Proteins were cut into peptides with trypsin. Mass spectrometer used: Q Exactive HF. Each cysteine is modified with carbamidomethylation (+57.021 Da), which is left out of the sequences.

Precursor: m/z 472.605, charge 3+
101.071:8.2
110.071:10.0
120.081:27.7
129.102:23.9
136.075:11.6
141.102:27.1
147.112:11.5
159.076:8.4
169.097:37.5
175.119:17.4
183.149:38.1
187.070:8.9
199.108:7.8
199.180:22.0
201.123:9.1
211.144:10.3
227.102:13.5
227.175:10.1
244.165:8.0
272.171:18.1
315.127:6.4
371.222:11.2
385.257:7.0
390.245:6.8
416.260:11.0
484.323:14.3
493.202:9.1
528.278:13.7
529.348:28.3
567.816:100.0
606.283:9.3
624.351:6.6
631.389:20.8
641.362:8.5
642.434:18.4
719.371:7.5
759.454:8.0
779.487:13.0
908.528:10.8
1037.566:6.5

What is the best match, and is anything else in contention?
APIPEEHIILQR
Probability correct: 0.99

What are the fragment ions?
| m/z | ion |
|---|---|
| 101.071 | imm Q |
| 110.071 | imm H |
| 141.102 | a2 |
| 169.097 | b2 |
| 175.119 | y1 |
| 183.149 | int. PI-CO |
| 199.108 | int. PE-CO |
| 199.180 | int. II-CO |
| 211.144 | int. PI |
| 227.102 | int. PE |
| 227.175 | int. II |
| 390.245 | y6++ |
| 416.260 | y3 |
| 493.202 | int. PEEH |
| 529.348 | y4 |
| 567.816 | y9++ |
| 606.283 | int. PEEHI |
| 624.351 | y10++ |
| 642.434 | y5 |
| 719.371 | int. PEEHII |
| 779.487 | y6 |
| 908.528 | y7 |
| 1037.566 | y8 |